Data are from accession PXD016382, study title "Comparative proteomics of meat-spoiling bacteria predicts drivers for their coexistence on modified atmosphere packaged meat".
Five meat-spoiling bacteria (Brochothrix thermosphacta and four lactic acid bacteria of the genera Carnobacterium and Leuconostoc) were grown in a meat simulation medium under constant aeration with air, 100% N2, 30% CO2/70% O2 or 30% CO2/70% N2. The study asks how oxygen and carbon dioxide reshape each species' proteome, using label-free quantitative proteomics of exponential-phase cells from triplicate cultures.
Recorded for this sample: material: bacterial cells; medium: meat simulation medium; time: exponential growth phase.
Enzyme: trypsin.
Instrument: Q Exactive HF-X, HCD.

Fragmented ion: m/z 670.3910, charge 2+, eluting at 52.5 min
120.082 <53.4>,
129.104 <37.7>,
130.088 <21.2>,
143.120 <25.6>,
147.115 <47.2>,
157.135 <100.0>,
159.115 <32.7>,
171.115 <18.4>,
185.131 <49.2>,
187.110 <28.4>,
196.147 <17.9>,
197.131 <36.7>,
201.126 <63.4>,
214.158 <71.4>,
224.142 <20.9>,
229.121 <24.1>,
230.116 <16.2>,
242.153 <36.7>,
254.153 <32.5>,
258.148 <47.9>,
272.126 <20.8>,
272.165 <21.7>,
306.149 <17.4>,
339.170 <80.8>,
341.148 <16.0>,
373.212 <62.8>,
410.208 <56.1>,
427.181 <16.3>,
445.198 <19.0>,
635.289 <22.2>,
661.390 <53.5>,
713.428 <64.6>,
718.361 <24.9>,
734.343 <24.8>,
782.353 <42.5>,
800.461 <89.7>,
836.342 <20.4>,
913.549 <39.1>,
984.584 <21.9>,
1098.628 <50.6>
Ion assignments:
129.10 → y1-H2O
130.09 → y1-NH3
147.12 → y1
157.14 → int AL-CO
185.13 → int AL
201.13 → int LS
214.16 → a2
224.14 → b2-H2O
229.12 → int DL
242.15 → b2
254.15 → int ALS-H2O
272.17 → int ALS
339.17 → b3-NH3
341.15 → int PQD
410.21 → b4-NH3
661.39 → precursor-H2O^2+
713.43 → y6
800.46 → y7
913.55 → y8
984.58 → y9
1098.63 → y10
Sequences that fit: {"QLNALSPQDLIK": 0.99}
Elemental formula: C59H102N16O19; Precursor error: +12.5 ppm; Matched intensity: 65%; Protein match: acetyl-CoA carboxytransferase (KII88_02090, A0AB35FXM2); Location: 245-256; Measured neutral mass: 1338.767 Da; Residues the ladder does not order: Q1-L2, P7-I11